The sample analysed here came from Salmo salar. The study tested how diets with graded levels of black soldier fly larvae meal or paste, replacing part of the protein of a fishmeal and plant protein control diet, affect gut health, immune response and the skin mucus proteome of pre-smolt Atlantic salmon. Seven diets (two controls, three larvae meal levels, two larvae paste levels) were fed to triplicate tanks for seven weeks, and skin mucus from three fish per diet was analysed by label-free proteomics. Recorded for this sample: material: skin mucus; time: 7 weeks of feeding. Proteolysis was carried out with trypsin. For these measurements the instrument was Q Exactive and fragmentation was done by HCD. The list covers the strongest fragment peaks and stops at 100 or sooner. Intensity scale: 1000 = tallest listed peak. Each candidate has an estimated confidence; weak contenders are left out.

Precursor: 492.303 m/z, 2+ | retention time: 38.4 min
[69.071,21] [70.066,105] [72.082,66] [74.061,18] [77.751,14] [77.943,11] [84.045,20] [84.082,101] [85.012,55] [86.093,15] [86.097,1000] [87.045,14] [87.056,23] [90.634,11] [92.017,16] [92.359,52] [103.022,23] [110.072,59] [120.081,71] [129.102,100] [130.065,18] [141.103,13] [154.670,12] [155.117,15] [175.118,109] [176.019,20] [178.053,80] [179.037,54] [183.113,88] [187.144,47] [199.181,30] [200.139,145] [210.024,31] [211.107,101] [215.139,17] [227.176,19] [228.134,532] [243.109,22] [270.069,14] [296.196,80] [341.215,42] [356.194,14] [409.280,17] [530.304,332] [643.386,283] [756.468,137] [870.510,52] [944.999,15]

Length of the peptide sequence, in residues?
Number of residues: 9.

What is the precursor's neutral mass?
Multiplying (m/z − 1.00728) by 2 gives a neutral mass of 982.591 Da.

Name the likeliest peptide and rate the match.
INILGANLR
ID confidence: very strong, 99%

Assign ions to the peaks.
- Imm-L/I, 86.097
- Imm-N, 87.056
- y1, 175.118
- int. IL-28, 199.181
- a2, 200.139
- b2-17, 211.107
- int. IL, 227.176
- b2, 228.134
- int. GAN, 243.109
- b3, 341.215
- int. LGAN, 356.194
- y5, 530.304
- y6, 643.386
- y7, 756.468
- y8, 870.510

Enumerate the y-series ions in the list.
y1, y5, y6, y7 and y8.